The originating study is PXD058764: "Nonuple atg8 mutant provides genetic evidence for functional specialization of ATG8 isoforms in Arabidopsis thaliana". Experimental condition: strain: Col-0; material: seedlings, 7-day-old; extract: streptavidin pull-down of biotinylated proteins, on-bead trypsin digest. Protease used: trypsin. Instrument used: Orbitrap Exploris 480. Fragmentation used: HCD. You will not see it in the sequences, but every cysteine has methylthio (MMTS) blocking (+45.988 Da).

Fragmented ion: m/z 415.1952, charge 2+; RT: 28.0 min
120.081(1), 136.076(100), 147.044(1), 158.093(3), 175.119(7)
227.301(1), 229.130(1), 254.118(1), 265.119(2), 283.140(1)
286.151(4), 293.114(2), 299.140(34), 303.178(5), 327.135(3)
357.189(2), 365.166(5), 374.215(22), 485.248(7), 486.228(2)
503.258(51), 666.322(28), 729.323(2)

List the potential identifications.
- YYEAGAR (0.99)

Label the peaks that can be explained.
m/z 136.076: imm. Y
m/z 158.093: y1-NH3
m/z 175.119: y1
m/z 229.130: y2-NH3
m/z 265.119: int. YE-CO
m/z 286.151: y3-NH3
m/z 293.114: int. YE
m/z 299.140: a2
m/z 303.178: y3
m/z 327.135: b2
m/z 357.189: y4-NH3
m/z 374.215: y4
m/z 485.248: y5-H2O
m/z 486.228: y5-NH3
m/z 503.258: y5
m/z 666.322: y6

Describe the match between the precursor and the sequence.
By calculation the m/z is 415.1956, which means an error of -0.9 ppm.

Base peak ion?
The signal at m/z 136.076 is annotated imm. Y: the immonium ion of tyrosine.